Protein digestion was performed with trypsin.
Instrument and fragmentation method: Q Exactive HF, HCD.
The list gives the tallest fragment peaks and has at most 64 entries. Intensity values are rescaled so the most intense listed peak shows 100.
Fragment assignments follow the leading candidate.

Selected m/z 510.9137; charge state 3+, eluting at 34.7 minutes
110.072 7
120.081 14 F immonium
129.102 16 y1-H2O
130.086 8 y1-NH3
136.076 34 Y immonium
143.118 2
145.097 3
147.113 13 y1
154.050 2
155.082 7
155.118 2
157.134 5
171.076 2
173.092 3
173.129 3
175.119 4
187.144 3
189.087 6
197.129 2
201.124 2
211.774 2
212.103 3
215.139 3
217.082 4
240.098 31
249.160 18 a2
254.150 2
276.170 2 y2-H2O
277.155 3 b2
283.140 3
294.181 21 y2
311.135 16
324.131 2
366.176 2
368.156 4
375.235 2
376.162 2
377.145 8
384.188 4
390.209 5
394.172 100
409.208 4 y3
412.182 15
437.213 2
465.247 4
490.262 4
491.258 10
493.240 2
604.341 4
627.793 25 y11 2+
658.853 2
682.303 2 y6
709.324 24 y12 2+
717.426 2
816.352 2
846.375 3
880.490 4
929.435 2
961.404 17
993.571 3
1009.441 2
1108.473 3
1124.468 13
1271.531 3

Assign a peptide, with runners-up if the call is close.
#1 IYGMIRDTGDDFK [99%]

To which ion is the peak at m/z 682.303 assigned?
m/z 682.303 is assigned as y6, that is, the last 6 residues (TGDDFK), charge 1+.

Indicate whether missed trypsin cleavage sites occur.
Number missed: 1, directly after R6.